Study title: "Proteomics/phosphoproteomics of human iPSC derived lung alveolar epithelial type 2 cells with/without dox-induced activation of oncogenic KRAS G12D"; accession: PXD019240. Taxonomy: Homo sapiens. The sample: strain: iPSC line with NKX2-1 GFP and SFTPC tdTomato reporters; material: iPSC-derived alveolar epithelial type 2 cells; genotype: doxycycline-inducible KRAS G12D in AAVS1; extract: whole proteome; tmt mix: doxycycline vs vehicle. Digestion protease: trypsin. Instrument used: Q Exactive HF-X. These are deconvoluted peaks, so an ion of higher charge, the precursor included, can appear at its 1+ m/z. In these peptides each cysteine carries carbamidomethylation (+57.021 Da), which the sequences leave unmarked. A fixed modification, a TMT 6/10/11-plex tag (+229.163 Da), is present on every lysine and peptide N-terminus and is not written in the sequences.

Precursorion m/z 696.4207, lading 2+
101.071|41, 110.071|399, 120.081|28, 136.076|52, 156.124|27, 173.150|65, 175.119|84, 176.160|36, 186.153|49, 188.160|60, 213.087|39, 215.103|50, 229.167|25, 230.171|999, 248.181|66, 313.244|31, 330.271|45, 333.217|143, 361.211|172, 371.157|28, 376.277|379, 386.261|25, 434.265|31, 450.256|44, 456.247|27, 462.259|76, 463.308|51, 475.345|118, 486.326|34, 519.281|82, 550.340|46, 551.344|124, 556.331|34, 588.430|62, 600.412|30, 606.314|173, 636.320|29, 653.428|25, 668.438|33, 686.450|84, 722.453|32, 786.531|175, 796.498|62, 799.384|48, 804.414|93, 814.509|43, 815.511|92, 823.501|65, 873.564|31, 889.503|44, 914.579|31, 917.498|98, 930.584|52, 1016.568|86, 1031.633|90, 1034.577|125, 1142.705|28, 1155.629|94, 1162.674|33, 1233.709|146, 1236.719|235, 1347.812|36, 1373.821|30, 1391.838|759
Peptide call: MTGSPTLVK (almost certain, 99%)
Mods: only the fixed ones | Chemical formula: C56[13C]8H112N12[15N]2O17S | Calculated monoisotopic mass: 1390.8260 Da | Precursor mass error: +0.6 ppm | Intensity explained: 57% | From protein: Forkhead box protein P4 (FOXP4, Q8IVH2) | Residues: 551-559 | Precursor neutral mass: 1390.827 Da | Residues the ladder does not order: P5-T6
Fragment matches:
101.071|41 "?", 110.071|399 "?", 120.081|28 "?", 136.076|52 "?", 156.124|27 "?", 173.150|65 "?", 175.119|84 "?", 176.160|36 "?", 186.153|49 "?", 188.160|60 "?", 213.087|39 "?", 215.103|50 "?", 229.167|25 "?", 230.171|999 "intact tag", 248.181|66 "?", 313.244|31 "?", 330.271|45 "?", 333.217|143 "a1", 361.211|172 "b1", 371.157|28 "?", 376.277|379 "y1", 386.261|25 "?", 434.265|31 "a2", 450.256|44 "?", 456.247|27 "?", 462.259|76 "b2", 463.308|51 "?", 475.345|118 "y2", 486.326|34 "?", 519.281|82 "b3", 550.340|46 "?", 551.344|124 "?", 556.331|34 "?", 588.430|62 "y3", 600.412|30 "?", 606.314|173 "b4", 636.320|29 "?", 653.428|25 "?", 668.438|33 "?", 686.450|84 "?", 722.453|32 "?", 786.531|175 "y5", 796.498|62 "?", 799.384|48 "?", 804.414|93 "b6", 814.509|43 "?", 815.511|92 "?", 823.501|65 "?", 873.564|31 "y6", 889.503|44 "a7", 914.579|31 "?", 917.498|98 "b7", 930.584|52 "y7", 1016.568|86 "b8", 1031.633|90 "y8", 1034.577|125 "?", 1142.705|28 "?", 1155.629|94 "?", 1162.674|33 "?", 1233.709|146 "?", 1236.719|235 "?", 1347.812|36 "?", 1373.821|30 "?", 1391.838|759 "p"